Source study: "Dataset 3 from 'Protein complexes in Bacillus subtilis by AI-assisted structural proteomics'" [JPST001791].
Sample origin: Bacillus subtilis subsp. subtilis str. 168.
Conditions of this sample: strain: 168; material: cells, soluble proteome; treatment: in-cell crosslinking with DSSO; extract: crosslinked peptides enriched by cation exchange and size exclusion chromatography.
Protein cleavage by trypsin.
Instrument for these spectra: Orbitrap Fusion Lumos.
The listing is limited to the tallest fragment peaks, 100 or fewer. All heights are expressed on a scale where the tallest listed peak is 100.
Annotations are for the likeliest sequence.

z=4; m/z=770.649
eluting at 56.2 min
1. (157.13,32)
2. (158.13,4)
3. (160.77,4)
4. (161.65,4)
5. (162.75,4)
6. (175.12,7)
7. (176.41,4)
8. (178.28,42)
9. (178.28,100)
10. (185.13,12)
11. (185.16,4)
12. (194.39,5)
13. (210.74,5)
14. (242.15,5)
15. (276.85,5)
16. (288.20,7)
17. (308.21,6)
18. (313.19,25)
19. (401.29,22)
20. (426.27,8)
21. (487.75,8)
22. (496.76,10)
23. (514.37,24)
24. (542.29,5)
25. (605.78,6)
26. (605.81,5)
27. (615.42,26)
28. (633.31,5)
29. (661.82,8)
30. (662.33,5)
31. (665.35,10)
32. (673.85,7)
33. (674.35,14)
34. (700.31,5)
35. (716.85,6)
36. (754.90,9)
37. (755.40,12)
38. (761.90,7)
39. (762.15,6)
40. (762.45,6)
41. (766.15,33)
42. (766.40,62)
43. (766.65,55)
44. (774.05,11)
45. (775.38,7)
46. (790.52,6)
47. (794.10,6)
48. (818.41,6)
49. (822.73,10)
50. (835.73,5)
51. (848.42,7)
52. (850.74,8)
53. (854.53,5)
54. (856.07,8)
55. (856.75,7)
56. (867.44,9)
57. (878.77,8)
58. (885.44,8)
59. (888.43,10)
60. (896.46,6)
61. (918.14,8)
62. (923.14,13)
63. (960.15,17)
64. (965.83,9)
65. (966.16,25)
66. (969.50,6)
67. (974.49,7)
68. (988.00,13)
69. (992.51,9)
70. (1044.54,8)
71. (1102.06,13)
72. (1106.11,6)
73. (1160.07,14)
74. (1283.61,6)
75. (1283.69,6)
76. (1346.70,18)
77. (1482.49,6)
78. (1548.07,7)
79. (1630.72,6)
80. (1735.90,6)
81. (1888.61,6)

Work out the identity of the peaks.
157.13 a2 | 175.12 y1 | 185.13 b2 | 242.15 internal-LQ | 288.20 y2 | 308.21 y5 2+ | 313.19 b3 | 401.29 y3 | 426.27 b4 | 487.75 b9-NH3 2+ | 496.76 y8 2+ | 514.37 y4 | 615.42 y5 | 673.85 y12 2+ | 762.45 y6 | 766.15 parent-H2O 4+ | 766.40 parent-NH3 4+ | 766.65 parent-NH3 4+ 13C | 856.07 b23 3+ | 867.44 b15 2+ | 885.44 y23 3+ | 923.14 y24 3+ | 965.83 y25 3+ | 966.16 y25 3+ 13C | 974.49 b9-NH3 | 988.00 b18 2+ | 992.51 y8 | 1044.54 b19 2+ | 1102.06 b20 2+ | 1283.61 b23 2+ | 1346.70 y12

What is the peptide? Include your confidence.
ALQILEEHGLTYEHVPSGIDDM(ox)TIILR (prob. 99%)

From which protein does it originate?
Aspartokinase 3 (yclM, P94417), residues 327 to 353.

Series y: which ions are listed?
y1, y2, y3, y4, y5, y6, y8, y12, y23, y24 and y25.

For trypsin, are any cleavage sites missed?
No, none.